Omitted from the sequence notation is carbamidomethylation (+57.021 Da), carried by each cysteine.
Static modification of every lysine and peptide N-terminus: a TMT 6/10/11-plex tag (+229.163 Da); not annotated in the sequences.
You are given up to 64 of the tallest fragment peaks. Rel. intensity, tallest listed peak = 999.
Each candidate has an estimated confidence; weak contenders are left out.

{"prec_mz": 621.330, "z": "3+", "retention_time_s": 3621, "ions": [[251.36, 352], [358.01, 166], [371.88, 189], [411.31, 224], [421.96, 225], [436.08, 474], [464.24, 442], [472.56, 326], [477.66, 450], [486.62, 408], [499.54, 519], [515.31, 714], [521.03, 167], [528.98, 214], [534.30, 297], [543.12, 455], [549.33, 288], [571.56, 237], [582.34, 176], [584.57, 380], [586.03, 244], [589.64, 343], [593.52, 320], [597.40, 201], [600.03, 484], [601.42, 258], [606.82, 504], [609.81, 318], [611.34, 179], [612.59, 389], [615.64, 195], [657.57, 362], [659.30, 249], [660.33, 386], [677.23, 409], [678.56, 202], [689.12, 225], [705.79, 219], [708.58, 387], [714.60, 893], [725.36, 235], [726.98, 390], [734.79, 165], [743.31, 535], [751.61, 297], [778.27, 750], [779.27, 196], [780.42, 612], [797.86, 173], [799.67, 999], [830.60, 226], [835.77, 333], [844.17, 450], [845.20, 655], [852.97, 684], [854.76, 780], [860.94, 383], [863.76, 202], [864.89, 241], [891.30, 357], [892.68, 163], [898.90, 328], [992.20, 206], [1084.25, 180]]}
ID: RDIQQTLTQNMER, 0.99
PTMs: only the fixed ones
Chemical formula: C73[13C]4H133N24[15N]O26S
Calculated monoisotopic mass: 1860.9679 Da
Intensity explained: 25%
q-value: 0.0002
Taxon: Homo sapiens
Peak annotations:
- 549.33: y4
- 677.23: y5
- 778.27: y6
- 891.30: y7
- 251.36: b2^2
- 371.88: b4^2
- 486.62: b6^2
- 543.12: b7^2
- 593.52: b8^2
- 657.57: b9^2
- 714.60: b10^2
- 659.30: y5-H2O
- 597.40: b3-NH3
- 725.36: b4-NH3
- 615.64: precursor-H2O^3
- 779.27: y6 isotope

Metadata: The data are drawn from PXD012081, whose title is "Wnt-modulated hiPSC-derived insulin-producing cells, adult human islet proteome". The sample is from Homo sapiens. The proteins were cleaved with trypsin. Instrument: Orbitrap Fusion (fragmentation by CID). Fragment masses are of low resolution, good to about 0.5 m/z.